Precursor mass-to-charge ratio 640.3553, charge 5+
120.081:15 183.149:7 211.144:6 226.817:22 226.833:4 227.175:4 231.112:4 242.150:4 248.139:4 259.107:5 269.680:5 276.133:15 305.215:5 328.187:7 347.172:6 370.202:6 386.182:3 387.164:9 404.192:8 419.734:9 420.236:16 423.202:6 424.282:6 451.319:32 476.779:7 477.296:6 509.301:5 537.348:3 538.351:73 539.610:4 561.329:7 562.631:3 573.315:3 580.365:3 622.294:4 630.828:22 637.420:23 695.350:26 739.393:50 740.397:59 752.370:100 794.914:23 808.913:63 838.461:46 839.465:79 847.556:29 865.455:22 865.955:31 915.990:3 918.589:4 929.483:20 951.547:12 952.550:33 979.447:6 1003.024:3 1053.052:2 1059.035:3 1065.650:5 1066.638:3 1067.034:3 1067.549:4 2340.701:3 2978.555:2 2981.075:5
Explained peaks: imm(F) = 120.081 | int(PL-CO) = 183.149 | int(PL) = 211.144 | int(LI) = 227.175 | int(IQ) = 242.150 | int(QF-CO) = 248.139 | y2++ = 269.680 | int(QF) = 276.133 | intact tag = 305.215 | int(QFA) = 347.172 | int(QFQ) = 404.192 | int(FQF) = 423.202 | y5++ = 424.282 | y1 = 451.319 | y2 = 538.351 | b4 = 561.329 | b9++ = 573.315 | b10++ = 630.828 | y3 = 637.420 | b11++ = 695.350 | b12++ = 752.370 | b13++ = 808.913 | y5 = 847.556 | b14++ = 865.455 | b14++ iso1 = 865.955 | y6 = 918.589 | b15++ = 929.483 | b16++ = 1003.024
ID: [TMTpro]-AGAGIARDEDENLIQFQFAPLVSK[TMTpro]
Probability correct: 0.99
Elemental formula: C131[13C]14H231N33[15N]4O43 | Calculated monoisotopic mass: 3196.7378 Da | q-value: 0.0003 | Precursor neutral mass: 3196.740 Da

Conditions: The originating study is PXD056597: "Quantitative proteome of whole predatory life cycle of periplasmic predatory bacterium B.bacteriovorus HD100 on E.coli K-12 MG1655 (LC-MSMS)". The material is from Bdellovibrio bacteriovorus HD100. Digestion: trypsin. For these measurements the instrument was Orbitrap Fusion Lumos.